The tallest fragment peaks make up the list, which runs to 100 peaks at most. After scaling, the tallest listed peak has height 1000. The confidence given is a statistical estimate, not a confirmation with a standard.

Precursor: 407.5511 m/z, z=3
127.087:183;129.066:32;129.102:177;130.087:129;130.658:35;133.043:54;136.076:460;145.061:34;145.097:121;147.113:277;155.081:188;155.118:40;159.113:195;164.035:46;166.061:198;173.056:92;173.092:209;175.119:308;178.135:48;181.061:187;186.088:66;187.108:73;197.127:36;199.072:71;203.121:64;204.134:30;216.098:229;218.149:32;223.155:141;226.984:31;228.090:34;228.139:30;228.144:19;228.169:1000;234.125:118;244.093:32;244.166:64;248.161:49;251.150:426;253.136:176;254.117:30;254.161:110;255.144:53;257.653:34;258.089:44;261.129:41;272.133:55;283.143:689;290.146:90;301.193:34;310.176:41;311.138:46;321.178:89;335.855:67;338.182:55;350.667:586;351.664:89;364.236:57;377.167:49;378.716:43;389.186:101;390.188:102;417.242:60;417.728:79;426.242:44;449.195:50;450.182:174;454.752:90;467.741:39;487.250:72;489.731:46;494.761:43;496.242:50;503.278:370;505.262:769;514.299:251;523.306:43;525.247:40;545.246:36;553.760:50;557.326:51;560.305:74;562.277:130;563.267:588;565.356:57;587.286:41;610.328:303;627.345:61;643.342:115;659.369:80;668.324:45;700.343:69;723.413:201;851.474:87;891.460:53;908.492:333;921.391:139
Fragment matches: 175.119 -> y1 +R | 338.182 -> y2 +Y | 523.306 -> y3 +K(+57.02) | 610.328 -> y4 +S | 723.413 -> y5 +L | 851.474 -> y6 +Q | 426.242 -> y6++ | 908.492 -> y7 +G | 454.752 -> y7++ | 503.278 -> y8++ +P | 335.855 -> y8+++ | 216.098 -> b2 +SQ | 417.242 -> y6-H2O++ | 417.728 -> y6-NH3++ | 891.460 -> y7-NH3 | 494.761 -> y8-NH3++ | 199.072 -> b2-NH3 | 283.143 -> int(QPG) | 514.299 -> int(QLSK(+57.02)) | 136.076 -> immonium Y
Candidates, best first:
  SQPGQLSK(+57.02)YR (0.90)
Modified residues: carbamidomethylation on K8
Theoretical neutral mass: 1219.6309 Da
Mass error: +0.4 ppm
Share of listed intensity explained: 30%
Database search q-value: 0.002

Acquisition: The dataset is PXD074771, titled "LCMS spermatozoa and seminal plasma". Biological source: Equus caballus. Protein digestion was performed with trypsin. Fragmentation: HCD; instrument: Q Exactive HF.